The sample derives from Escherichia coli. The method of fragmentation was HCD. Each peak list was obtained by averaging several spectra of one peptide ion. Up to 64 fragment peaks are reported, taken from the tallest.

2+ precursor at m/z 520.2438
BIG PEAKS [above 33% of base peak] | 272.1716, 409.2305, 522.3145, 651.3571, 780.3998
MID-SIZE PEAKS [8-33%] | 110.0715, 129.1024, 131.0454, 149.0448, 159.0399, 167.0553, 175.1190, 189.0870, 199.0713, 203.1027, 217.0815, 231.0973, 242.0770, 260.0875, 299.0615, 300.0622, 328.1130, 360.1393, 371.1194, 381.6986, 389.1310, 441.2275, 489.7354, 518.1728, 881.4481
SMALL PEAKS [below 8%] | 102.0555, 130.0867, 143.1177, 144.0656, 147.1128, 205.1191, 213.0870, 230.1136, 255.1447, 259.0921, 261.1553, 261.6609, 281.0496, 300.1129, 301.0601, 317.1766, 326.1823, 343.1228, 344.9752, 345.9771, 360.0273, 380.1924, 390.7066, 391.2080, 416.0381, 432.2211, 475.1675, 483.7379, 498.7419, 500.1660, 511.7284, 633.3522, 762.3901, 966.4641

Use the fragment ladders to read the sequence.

Precursor at m/z 520.2438 and 2+, hence neutral mass 1038.473 Da.

y ions in order from the C-terminus, measured from water plus a proton (19.018):
y1 175.1190: +156.1012 = R
y2 272.1716: +97.0526 = P
y3 409.2305: +137.0589 = H
y4 522.3145: +113.0840 = L/I
y5 651.3571: +129.0426 = E
y6 780.3998: +129.0427 = E
y7 881.4481: +101.0483 = T
Last y ion to MH+: 158.03 = D with the terminal +43.01

b ladder, starting at 1.007 for a proton, read from the N-terminus:
b1 159.0399: +158.0326 = D with the terminal +43.01
b2 260.0875: +101.0476 = T
b3 389.1310: +129.0435 = E
b4 518.1728: +129.0418 = E

The matched peptide reads [+43.0058]-DTEELHPR and has a calculated mass of 1038.473 Da. Telling L from I takes more than these masses.

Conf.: 99%
Peak annotations: E immonium 102.0555 | H immonium 110.0715 | a1 131.0454 | b1 159.0399 | y1 175.1190 | TE-CO internal 203.1027 | TE-H2O internal 213.0870 | TE internal 231.0973 | b2-H2O 242.0770 | y2-NH3 255.1447 | EE internal 259.0921 | b2 260.0875 | y4(2+) 261.6609 | y2 272.1716 | y5-H2O(2+) 317.1766 | y5(2+) 326.1823 | TEE internal 360.1393 | b3-H2O 371.1194 | ELH internal 380.1924 | y6-H2O(2+) 381.6986 | b3 389.1310 | y6(2+) 390.7066 | y3 409.2305 | y7-H2O(2+) 432.2211 | y7(2+) 441.2275 | b4-H2O 500.1660 | prec-NH3(2+) 511.7284 | b4 518.1728 | y4 522.3145 | y5-H2O 633.3522 | y5 651.3571 | y6-H2O 762.3901 | y6 780.3998 | y7 881.4481